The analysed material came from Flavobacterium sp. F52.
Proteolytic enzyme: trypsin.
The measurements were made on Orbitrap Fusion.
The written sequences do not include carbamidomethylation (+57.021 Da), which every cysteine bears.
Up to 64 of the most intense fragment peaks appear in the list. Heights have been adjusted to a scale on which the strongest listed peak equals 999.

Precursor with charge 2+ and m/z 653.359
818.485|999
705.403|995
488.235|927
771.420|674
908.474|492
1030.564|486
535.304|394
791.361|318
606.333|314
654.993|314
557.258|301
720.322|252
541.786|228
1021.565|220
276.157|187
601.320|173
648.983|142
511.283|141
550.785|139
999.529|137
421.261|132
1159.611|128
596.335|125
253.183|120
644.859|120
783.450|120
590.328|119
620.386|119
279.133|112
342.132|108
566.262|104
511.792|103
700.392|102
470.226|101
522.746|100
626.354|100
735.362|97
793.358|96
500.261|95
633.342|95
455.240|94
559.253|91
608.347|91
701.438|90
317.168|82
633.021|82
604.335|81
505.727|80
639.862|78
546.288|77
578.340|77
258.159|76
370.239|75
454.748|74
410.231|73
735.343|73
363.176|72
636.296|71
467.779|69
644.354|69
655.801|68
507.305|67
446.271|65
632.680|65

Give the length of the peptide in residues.
Residue count: 13.

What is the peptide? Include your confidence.
1. GGGILHAVIPDEK 0.99

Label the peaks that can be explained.
y2+	276.157
int. PDE	342.132
y8++	454.748
y4-H2O+	470.226
y4+	488.235
a6+	507.305
y9++	511.283
b6+	535.304
a7+	578.340
y11++	596.335
y5+	601.320
b7+	606.333
p-H2O++	644.354
p-NH3++	644.859
y6+	700.392
b8+	705.403
y7+	771.420
b9+	818.485
y8+	908.474
y9+	1021.565
b11+	1030.564
b12+	1159.611